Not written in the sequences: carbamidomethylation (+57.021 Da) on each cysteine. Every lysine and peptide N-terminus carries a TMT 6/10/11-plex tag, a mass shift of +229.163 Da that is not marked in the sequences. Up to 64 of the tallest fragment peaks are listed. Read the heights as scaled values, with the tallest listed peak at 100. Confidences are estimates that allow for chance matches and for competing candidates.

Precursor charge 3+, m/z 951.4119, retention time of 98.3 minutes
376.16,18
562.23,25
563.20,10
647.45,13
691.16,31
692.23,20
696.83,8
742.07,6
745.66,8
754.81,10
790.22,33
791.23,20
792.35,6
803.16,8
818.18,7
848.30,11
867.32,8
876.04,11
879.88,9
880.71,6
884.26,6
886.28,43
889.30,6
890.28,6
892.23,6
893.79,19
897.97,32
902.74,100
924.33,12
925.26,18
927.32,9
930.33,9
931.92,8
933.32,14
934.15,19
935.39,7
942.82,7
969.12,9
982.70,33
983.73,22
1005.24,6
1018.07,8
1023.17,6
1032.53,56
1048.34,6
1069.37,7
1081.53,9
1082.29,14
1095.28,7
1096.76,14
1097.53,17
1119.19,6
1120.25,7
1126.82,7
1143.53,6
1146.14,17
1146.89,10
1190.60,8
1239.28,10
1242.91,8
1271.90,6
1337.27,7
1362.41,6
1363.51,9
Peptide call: LM[Oxidation]HDAS[Phospho]DS[Phospho]EVDQDDVVEWK
Chance of being right: 0.99
Precursor mass error: +2.5 ppm
Matched intensity: 45%
Protein: Activity-dependent neuroprotector homeobox protein (Adnp, Q9Z103)
Protein positions: 954-972
Taxon: Mus musculus
Fragment assignments:
376.16: y1
562.23: y2
563.20: y2 M+1
647.45: b9-H3PO4(2+)
691.16: y3
696.83: b10-H3PO4(2+)
742.07: b4
745.66: b10(2+)
790.22: y4
791.23: y4 M+1
803.16: b11(2+)
818.18: b12-H3PO4(2+)
867.32: b12(2+)
876.04: b13-H3PO4(2+)
879.88: y12(2+)
889.30: y5
925.26: b13(2+)
933.32: b14-H3PO4(2+)
982.70: b14(2+) or b15-H3PO4(2+)
1032.53: b16-H3PO4(2+)
1081.53: b16(2+)
1095.28: b7
1096.76: b17-H3PO4(2+)
1146.14: b17(2+)
1239.28: b18(2+)
1362.41: y9

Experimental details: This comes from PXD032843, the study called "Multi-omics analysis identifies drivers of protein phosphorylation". The analysed material came from Mus musculus. The sample: strain: Collaborative Cross strains (mixed in multiplex); material: liver; treatment: fasted 6 hours; extract: Fe-NTA phosphopeptide enrichment; multiplexed samples: male and female mice of 58 Collaborative Cross strains plus pooled reference. Protease: trypsin. For these spectra the fragmentation method was CID. Low-resolution MS/MS; allow 0.5 m/z on fragment masses.